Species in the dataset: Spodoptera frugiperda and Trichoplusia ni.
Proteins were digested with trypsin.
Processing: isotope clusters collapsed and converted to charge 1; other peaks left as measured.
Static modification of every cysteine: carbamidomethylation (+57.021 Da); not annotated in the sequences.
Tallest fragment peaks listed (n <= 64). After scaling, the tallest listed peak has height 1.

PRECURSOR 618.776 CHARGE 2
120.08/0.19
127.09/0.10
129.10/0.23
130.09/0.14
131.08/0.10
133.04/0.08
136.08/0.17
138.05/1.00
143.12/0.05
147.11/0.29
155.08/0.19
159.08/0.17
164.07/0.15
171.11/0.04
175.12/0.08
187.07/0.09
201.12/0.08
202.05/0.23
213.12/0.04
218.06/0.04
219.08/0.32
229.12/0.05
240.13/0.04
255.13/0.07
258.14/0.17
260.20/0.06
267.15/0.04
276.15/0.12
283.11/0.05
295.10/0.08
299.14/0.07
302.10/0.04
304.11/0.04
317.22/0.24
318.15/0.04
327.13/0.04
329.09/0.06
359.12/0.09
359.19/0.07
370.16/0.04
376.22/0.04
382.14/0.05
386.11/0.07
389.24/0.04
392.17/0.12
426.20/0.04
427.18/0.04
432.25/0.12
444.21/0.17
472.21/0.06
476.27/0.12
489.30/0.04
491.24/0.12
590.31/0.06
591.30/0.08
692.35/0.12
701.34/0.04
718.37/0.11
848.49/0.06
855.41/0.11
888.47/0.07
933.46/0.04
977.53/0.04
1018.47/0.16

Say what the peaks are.
147.11 y1; 276.15 y2; 389.24 y3; 476.27 y4; 591.30 y5; 692.35 y6; 855.41 y7; 1018.47 y8; 219.08 b2; 382.14 b3; 129.10 y1-H2O; 130.09 y1-NH3; 258.14 y2-H2O; 155.08 b2-CH4SO; 304.11 int. TDS; 136.08 imm Y

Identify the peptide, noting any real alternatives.
AM[Oxidation]YYTDSLEK [99%]

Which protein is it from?
Regucalcin (LOC118276390, A0A9R0EQB1, Spodoptera frugiperda), residues 169 to 178 (not unique: other genes encoding it, 1).

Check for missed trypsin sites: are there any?
Zero missed sites.

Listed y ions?
y1, y2, y3, y4, y5, y6, y7 and y8.